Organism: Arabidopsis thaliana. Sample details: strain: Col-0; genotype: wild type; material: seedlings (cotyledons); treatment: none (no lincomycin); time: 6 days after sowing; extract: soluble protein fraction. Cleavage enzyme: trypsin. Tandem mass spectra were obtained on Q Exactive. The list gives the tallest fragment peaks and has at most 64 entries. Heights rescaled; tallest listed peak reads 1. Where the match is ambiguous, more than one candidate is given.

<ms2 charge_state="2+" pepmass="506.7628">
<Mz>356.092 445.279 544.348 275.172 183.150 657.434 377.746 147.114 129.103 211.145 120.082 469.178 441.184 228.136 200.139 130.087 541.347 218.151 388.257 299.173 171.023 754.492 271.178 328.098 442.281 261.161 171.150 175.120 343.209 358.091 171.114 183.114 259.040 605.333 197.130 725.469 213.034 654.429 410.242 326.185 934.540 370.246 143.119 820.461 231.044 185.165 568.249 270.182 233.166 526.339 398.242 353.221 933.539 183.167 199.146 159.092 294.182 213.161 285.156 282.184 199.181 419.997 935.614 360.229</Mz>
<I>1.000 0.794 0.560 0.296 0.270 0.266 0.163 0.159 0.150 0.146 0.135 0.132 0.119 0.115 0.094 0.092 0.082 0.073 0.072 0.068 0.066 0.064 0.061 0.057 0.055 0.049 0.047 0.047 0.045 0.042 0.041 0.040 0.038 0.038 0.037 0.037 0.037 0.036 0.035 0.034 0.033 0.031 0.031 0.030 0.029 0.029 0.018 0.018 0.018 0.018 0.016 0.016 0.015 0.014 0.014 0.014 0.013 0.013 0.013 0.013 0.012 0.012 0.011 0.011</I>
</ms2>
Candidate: C[Pyro-carbamidomethyl]DPLVGLGAK [75%] / something else [25%]
Ions assigned: 129.103 y1-H2O; 130.087 y1-NH3; 143.119 int(GL-CO); 147.114 y1; 171.114 int(GL); 183.150 int(PL-CO); 185.165 int(LV-CO); 200.139 y2-H2O; 211.145 int(PL); 213.161 int(LV); 218.151 y2; 228.136 int(GLG); 231.044 a2; 259.040 b2; 270.182 int(LVG); 275.172 y3; 299.173 int(GLGA); 328.098 a3; 356.092 b3; 370.246 y4-H2O; 377.746 y8 2+; 388.257 y4; 441.184 a4; 445.279 y5; 469.178 b4; 544.348 y6; 568.249 b5; 657.434 y7; 754.492 y8